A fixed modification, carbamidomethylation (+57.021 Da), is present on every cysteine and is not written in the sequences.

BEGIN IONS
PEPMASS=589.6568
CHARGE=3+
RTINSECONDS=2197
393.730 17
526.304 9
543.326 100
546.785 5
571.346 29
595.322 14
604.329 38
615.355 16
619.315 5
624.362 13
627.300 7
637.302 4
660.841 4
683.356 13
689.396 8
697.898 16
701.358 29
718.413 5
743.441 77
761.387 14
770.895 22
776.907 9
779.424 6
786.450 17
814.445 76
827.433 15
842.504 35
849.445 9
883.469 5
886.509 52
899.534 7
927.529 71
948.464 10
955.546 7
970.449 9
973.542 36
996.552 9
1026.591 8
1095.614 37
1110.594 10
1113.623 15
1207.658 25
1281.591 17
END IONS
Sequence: LLDAFPHSPAFPVDLK (0.99)
Mods: none
Calculated mass: 1765.9403 Da
Precursor mass error: +4.7 ppm
Share of listed intensity explained: 26%
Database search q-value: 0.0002
Measured neutral mass: 1765.949 Da
Matched peaks:
y5 571.35
y11-H2O 2+ 595.32
y11 2+ 604.33
y6 718.41
y14 2+ 770.90
y15 2+ 827.43
y8 886.51
y9 973.54
y10 1110.59
y11 1207.66
Probable co-eluting peptide: TGGRIESILVSLPLSAR/3 at m/z 590.35, with y5 543.33, b7 701.36, y7 743.44, b8 814.45, b9 927.53, b10 1026.59, b11 1113.62

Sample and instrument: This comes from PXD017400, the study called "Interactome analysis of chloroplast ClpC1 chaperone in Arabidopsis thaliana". The analysed material came from Arabidopsis thaliana. Experimental condition: material: rosette leaf, StrepTactin affinity eluate. Peptides were produced with trypsin as the protease. Instrument: Q Exactive.